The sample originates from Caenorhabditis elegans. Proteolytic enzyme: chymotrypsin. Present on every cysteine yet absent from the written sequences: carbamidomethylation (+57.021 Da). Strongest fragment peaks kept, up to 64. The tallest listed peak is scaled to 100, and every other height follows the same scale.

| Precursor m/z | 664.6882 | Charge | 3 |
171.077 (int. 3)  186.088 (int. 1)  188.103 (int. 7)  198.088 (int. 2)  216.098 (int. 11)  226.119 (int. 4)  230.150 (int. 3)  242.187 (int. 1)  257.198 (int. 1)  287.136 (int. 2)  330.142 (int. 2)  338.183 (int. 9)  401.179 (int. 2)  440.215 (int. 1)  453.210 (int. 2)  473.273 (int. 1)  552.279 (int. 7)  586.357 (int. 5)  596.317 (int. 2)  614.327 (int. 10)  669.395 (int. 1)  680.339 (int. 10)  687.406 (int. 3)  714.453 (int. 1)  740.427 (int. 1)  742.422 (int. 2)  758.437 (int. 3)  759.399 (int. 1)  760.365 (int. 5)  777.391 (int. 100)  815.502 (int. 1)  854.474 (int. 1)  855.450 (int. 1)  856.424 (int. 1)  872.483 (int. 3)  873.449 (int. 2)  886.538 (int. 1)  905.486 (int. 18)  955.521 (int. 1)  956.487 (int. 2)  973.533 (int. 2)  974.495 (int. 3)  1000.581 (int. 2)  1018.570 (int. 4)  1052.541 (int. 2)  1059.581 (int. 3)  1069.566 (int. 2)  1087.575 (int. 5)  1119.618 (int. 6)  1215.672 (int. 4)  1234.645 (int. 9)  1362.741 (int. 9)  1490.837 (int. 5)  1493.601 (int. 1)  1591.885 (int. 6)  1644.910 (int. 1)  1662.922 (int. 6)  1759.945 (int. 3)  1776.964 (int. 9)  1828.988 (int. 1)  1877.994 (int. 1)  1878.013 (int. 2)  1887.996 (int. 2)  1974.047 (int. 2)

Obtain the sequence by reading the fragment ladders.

The neutral mass of the precursor (m/z 664.6882, 3+) is 1991.043 Da.

y ladder, read from the C-terminal end, beginning with water plus a proton (19.018):
y2 338.183: +319.165 = a gap that may be R + Y (this step gives no order)
y3 453.210: +115.027 = D
y4 552.279: +99.069 = V
y5 680.339: +128.060 = Q
y6 777.391: +97.052 = P
y7 905.486: +128.095 = K
y8 1018.570: +113.084 = L/I
y9 1119.618: +101.048 = T
y10 1234.645: +115.027 = D
y11 1362.741: +128.096 = K
y12 1490.837: +128.096 = K
y13 1591.885: +101.048 = T
y14 1662.922: +71.037 = A
y15 1776.964: +114.042 = N
y16 1878.013: +101.049 = T
Subtract the last y ion from the whole peptide (MH+): 114.04 = N

b ladder (N-terminus first), start = proton (1.007):
b2 216.098: +215.091 = a gap that may be N + T, or Q + S (this step gives no order)
b3 330.142: +114.044 = N
b4 401.179: +71.037 = A
b 873.449: +472.270 = a gap, left open
b 974.495: +101.046 = T
b 1087.575: +113.080 = L/I
b 1215.672: +128.097 = K

That gives NTNATKKDTLKPQVD[gap 319.165]; these steps do not settle the rest. Read L as L or I.

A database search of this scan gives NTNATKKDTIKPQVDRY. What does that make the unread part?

319.165 = RY (calculated 319.164)
Total: 1991.044 Da calculated, 1991.043 Da from the precursor.

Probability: 0.99
Assigned peaks: 186.088 is NA internal; 188.103 is a2; 198.088 is b2-H2O; 216.098 is b2; 226.119 is PQ internal; 230.150 is TK internal; 242.187 is IK internal; 257.198 is KK internal; 287.136 is TNA internal; 330.142 is b3; 338.183 is y2; 401.179 is b4; 440.215 is PQVD internal; 453.210 is y3; 473.273 is TKKD internal; 552.279 is y4; 596.317 is PQVDR internal; 680.339 is y5; 760.365 is y6-NH3; 777.391 is y6; 856.424 is b8-NH3; 873.449 is b8; 905.486 is y7; 956.487 is b9-H2O; 974.495 is b9; 1018.570 is y8; 1059.581 is a10; 1069.566 is b10-H2O; 1087.575 is b10; 1119.618 is y9; 1215.672 is b11; 1234.645 is y10; 1362.741 is y11; 1490.837 is y12; 1591.885 is y13; 1644.910 is y14-H2O; 1662.922 is y14; 1759.945 is y15-NH3; 1776.964 is y15; 1878.013 is y16